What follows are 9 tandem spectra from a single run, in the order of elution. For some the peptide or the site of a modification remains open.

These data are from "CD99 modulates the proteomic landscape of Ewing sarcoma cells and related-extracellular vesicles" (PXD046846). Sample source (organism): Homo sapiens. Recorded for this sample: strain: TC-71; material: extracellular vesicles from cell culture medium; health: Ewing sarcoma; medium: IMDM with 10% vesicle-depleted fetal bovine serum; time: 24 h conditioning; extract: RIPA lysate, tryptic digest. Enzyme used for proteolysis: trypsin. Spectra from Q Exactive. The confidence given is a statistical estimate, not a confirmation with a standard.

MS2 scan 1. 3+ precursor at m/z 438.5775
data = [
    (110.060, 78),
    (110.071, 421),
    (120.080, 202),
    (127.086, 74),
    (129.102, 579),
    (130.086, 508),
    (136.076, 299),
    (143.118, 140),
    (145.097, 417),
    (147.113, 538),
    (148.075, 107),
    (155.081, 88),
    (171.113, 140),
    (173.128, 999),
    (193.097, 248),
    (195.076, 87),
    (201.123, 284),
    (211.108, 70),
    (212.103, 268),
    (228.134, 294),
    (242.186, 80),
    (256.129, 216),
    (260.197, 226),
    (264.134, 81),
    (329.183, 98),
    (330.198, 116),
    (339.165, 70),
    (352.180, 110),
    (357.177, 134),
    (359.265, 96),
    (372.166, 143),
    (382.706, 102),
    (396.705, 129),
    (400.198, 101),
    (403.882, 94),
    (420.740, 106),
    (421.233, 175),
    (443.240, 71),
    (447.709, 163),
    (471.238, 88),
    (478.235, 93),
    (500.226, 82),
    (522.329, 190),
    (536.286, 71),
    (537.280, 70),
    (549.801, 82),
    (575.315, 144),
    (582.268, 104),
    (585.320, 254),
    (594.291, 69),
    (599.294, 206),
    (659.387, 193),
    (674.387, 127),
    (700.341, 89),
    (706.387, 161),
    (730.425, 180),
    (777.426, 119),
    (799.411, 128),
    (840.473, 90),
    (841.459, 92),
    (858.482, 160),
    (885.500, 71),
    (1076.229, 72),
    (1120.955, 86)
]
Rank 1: (+26.02)-TQTVQAHYVLK
Probability correct: 85%
Precursor mass error: -2.5 ppm | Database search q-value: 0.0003 | Species: Bos taurus
Peak annotations: 147.113 is y1, 260.197 is y2, 359.265 is y3, 522.329 is y4, 659.387 is y5, 330.198 is y5++, 730.425 is y6, 858.482 is y7, 256.129 is b2, 357.177 is b3, 396.705 is b7++, 478.235 is b8++, 129.102 is y1-H2O, 130.086 is y1-NH3, 242.186 is y2-H2O, 841.459 is y7-NH3, 421.233 is y7-NH3++, 585.320 is y10-NH3++, 339.165 is b3-H2O, 228.134 is a2, 329.183 is a3, 173.128 is int(TV-CO), 201.123 is int(TV), 372.166 is int(AHY), 400.198 is int(HYV), 471.238 is int(AHYV), 500.226 is int(QAHY), 110.071 is H immonium, 136.076 is Y immonium

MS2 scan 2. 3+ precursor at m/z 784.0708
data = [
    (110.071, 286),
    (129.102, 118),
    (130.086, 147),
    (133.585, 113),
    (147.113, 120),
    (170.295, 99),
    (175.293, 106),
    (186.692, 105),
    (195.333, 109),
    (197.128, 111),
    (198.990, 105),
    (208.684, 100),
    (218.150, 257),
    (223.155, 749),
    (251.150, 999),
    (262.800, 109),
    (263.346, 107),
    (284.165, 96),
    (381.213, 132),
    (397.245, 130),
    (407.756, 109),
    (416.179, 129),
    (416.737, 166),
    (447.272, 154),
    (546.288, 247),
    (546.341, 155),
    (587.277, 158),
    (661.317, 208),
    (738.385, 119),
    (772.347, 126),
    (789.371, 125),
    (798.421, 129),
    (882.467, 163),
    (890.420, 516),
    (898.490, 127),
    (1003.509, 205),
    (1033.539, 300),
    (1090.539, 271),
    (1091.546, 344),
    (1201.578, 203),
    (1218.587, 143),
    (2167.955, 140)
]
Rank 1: HIPVVTQGSNVQSLTQDD(+57.02)GVAK
Probability correct: 70%
Peak annotations: 147.113 is y1, 218.150 is y2, 546.288 is y5, 661.317 is y6, 789.371 is y7, 890.420 is y8, 1003.509 is y9, 1090.539 is y10, 1218.587 is y11, 738.385 is y21+++, 251.150 is b2, 447.272 is b4, 546.341 is b5, 416.737 is b8++, 1033.539 is b10, 129.102 is y1-H2O, 130.086 is y1-NH3, 772.347 is y7-NH3, 1201.578 is y11-NH3, 223.155 is a2, 197.128 is int(PV), 397.245 is int(PVVT), 110.071 is H immonium, 1091.546 is y10 M+1

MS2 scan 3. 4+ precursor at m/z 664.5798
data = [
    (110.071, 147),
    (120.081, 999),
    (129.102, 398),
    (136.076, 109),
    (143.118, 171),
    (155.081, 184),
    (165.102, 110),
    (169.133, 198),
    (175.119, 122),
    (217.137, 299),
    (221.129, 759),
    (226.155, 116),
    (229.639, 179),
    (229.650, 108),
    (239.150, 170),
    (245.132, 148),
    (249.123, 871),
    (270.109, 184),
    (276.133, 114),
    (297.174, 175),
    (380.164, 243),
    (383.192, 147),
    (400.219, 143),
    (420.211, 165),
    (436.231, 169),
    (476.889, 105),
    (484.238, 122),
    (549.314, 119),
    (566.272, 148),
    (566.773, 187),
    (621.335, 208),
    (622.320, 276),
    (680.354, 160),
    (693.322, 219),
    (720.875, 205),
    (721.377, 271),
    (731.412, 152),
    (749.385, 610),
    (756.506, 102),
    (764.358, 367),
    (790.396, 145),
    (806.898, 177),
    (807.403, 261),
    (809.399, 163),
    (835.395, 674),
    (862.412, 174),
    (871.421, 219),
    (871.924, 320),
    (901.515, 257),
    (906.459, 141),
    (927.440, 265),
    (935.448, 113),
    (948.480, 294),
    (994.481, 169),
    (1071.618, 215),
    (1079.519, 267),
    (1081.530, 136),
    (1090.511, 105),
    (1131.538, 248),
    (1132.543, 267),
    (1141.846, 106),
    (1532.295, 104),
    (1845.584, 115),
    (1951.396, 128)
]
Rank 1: QKPDGIFQEDGPVIH(+57.02)QEMIGGFR
Probability correct: 55%
Other candidates: QKPDGIFQEDGPVIHQE(+57.02)MIGGFR (confidence 10%)
Too few site-determining ions to place the modification firmly.
Peak annotations under the best match: 175.119 is y1, 436.231 is y4, 549.314 is y5, 680.354 is y6, 809.399 is y7, 1131.538 is y9, 566.272 is y9++, 720.875 is y12++, 749.385 is y13++, 806.898 is y14++, 871.421 is y15++, 935.448 is y16++, 862.412 is y15-H2O++, 239.150 is b2-H2O, 120.081 is b2-H2O++, 621.335 is b6-H2O, 622.320 is b6-NH3, 270.109 is int(PDG), 383.192 is int(PDGI), 110.071 is H immonium, 566.773 is y9++ M+1, 721.377 is y12++ M+1, 807.403 is y14++ M+1, 871.924 is y15++ M+1, 1132.543 is y9 M+1

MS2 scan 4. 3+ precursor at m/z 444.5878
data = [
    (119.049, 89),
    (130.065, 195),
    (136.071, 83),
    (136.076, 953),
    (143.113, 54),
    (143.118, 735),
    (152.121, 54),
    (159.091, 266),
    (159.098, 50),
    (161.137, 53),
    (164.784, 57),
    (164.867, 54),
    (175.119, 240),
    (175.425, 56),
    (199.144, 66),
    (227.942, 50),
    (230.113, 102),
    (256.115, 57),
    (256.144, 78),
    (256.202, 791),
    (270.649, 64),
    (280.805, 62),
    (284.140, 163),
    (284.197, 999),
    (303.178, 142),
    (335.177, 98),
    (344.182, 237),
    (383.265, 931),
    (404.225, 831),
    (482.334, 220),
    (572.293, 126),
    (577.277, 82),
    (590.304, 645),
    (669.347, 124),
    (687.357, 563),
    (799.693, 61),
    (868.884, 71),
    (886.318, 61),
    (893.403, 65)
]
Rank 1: (+57.02)-LLVVYPWTQR
Probability correct: 75%
Peak annotations: 175.119 is y1, 303.178 is y2, 404.225 is y3, 590.304 is y4, 687.357 is y5, 344.182 is y5++, 284.197 is b2, 383.265 is b3, 482.334 is b4, 572.293 is y4-H2O, 669.347 is y5-H2O, 335.177 is y5-H2O++, 143.118 is a1, 256.202 is a2, 199.144 is int(VV), 230.113 is int(TQ), 256.144 is int(PW-CO), 284.140 is int(PW), 136.076 is Y immonium, 159.091 is W immonium

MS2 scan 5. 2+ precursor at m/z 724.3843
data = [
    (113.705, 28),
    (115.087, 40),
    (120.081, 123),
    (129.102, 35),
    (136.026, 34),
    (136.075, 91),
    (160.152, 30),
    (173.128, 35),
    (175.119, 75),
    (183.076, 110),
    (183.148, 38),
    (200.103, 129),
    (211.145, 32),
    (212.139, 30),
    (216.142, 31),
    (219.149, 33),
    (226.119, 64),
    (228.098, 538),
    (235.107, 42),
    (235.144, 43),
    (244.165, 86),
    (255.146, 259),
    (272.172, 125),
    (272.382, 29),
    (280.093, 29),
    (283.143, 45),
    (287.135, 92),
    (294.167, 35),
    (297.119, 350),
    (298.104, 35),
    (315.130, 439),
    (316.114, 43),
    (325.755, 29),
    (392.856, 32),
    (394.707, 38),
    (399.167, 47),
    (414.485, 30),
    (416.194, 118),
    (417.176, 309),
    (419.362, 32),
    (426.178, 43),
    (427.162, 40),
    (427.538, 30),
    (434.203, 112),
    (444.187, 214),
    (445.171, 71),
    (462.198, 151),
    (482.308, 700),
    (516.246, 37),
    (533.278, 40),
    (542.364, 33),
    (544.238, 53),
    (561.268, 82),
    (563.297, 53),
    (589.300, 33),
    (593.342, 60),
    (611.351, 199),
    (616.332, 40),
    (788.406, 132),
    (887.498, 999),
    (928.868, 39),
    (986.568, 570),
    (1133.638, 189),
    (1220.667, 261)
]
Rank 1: (+26.02)-SNSFVYLEPLPR
Probability correct: 85%
Precursor mass error: +2.3 ppm | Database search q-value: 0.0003 | Species: Bos taurus
Peak annotations: 175.119 is y1, 272.172 is y2, 482.308 is y4, 611.351 is y5, 887.498 is y7, 986.568 is y8, 1133.638 is y9, 1220.667 is y10, 228.098 is b2, 315.130 is b3, 462.198 is b4, 561.268 is b5, 255.146 is y2-NH3, 593.342 is y5-H2O, 297.119 is b3-H2O, 298.104 is b3-NH3, 444.187 is b4-H2O, 445.171 is b4-NH3, 544.238 is b5-NH3, 200.103 is a2, 287.135 is a3, 434.203 is a4, 183.148 is int(PL-CO), 211.145 is int(PL), 235.107 is int(SF), 120.081 is F immonium, 136.075 is Y immonium

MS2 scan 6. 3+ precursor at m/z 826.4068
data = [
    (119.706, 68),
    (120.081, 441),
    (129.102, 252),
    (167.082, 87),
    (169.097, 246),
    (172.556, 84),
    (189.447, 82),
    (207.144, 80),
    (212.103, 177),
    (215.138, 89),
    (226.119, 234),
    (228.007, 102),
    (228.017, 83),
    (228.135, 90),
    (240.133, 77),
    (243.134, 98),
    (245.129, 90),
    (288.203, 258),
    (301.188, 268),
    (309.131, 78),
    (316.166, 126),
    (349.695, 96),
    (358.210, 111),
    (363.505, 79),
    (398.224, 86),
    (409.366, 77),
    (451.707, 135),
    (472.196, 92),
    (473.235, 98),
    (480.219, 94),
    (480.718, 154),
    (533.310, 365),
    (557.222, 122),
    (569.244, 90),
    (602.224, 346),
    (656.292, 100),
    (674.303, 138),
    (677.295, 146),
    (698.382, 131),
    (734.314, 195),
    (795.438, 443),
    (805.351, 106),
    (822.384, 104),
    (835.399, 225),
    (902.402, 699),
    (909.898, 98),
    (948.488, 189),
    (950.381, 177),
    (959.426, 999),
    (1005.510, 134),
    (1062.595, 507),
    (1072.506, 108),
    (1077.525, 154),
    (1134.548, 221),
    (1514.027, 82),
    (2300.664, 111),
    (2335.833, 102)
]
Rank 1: KDEFPFALEVQTLPQTC(+57.02)DGPK(+57.02)
Probability correct: 20%
Other candidates: KDEFPFALEVQTLPQTC(+57.02)D(+57.02)GPK (confidence 10%)
Too few site-determining ions to place the modification firmly.
Peak annotations under the best match: 301.188 is y2, 358.210 is y3, 473.235 is y4, 734.314 is y6, 959.426 is y8, 480.219 is y8++, 1072.506 is y9, 835.399 is b7, 948.488 is b8, 1077.525 is b9, 226.119 is b2-H2O, 316.166 is int(PFA), 602.224 is int(PQTC(+57.02)D), 120.081 is F immonium

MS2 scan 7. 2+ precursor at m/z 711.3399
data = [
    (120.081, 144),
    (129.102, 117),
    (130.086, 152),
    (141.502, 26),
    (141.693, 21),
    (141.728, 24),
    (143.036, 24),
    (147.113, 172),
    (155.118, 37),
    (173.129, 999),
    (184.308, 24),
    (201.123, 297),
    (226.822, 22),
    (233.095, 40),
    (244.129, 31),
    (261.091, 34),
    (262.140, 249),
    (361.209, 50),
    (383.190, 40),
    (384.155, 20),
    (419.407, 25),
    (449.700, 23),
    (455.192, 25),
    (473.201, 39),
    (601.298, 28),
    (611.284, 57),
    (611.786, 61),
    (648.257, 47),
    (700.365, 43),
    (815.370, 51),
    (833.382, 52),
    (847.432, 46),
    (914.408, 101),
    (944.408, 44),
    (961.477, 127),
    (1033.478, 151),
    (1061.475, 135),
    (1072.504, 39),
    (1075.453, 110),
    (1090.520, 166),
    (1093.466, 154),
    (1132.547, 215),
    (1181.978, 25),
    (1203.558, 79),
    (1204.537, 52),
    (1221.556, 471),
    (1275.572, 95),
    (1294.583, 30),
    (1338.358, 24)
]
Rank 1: unidentified

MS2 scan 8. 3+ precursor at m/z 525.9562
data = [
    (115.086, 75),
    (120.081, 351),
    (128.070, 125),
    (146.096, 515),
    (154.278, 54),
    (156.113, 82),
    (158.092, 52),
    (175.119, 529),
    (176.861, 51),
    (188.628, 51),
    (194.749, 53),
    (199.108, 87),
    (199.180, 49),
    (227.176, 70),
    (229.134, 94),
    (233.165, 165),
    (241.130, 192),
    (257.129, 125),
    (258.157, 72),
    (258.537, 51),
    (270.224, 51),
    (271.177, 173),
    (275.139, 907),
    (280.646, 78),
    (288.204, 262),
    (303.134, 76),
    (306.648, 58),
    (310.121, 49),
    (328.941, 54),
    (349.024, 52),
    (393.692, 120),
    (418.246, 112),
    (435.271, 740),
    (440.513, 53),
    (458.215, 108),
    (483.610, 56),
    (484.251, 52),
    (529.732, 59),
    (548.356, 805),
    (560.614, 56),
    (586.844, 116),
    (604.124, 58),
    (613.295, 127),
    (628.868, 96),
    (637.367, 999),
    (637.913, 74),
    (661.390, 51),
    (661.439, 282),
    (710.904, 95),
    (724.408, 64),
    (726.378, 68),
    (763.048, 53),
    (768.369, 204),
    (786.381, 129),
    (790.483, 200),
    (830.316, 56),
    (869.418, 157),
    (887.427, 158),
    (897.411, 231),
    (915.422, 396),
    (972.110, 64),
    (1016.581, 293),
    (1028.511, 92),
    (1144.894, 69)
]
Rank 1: (+26.02)-EFTRPEEIIFLR
Probability correct: 90%
Precursor mass error: +0.7 ppm | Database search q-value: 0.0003 | Species: Homo sapiens
Peak annotations: 175.119 is y1, 288.204 is y2, 435.271 is y3, 548.356 is y4, 661.439 is y5, 790.483 is y6, 1016.581 is y8, 586.844 is y9++, 637.367 is y10++, 710.904 is y11++, 303.134 is b2, 280.646 is b4++, 786.381 is b6, 393.692 is b6++, 915.422 is b7, 458.215 is b7++, 1028.511 is b8, 158.092 is y1-NH3, 271.177 is y2-NH3, 418.246 is y3-NH3, 768.369 is b6-H2O, 897.411 is b7-H2O, 128.070 is a1, 275.139 is a2, 887.427 is a7, 199.180 is int(II-CO), 227.176 is int(II), 258.157 is int(TR), 484.251 is int(TRPE), 120.081 is F immonium

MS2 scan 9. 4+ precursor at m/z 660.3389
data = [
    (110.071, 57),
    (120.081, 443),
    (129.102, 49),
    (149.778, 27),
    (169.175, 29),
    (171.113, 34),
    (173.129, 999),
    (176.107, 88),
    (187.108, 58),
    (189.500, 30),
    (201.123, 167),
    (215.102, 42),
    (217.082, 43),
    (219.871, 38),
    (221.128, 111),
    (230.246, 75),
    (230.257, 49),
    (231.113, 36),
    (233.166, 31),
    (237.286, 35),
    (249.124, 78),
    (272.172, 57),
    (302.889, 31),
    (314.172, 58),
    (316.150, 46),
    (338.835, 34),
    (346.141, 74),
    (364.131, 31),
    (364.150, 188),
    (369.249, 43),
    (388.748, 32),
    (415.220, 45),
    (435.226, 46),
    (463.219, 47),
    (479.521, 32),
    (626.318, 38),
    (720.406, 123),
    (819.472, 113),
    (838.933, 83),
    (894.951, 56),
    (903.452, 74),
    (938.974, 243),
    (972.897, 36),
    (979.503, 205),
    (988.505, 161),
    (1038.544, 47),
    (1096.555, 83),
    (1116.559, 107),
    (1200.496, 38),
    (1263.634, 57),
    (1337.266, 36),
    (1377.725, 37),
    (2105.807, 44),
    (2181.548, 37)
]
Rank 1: SLFTDVVAEKD(+57.02)LFHC(+57.02)VSFTLPR
Probability correct: 35%
Other candidates: SLFTDVVAEK(+57.02)DLFHC(+57.02)VSFTLPR (confidence 35%)
Too few site-determining ions to place the modification firmly.
Peak annotations under the best match: 272.172 is y2, 720.406 is y6, 819.472 is y7, 979.503 is y8, 1116.559 is y9, 1263.634 is y10, 838.933 is y13++, 903.452 is y14++, 938.974 is y15++, 626.318 is y15+++, 988.505 is y16++, 201.123 is b2, 173.129 is a2, 171.113 is int(VA), 187.108 is int(VS), 215.102 is int(DV), 217.082 is int(TD), 221.128 is int(FT-CO), 231.113 is int(FT-H2O), 249.124 is int(FT), 314.172 is int(DVV), 316.150 is int(TDV), 346.141 is int(FTD-H2O), 364.150 is int(FTD), 415.220 is int(TDVV), 435.226 is int(VSFT), 463.219 is int(FTDV), 110.071 is H immonium, 120.081 is F immonium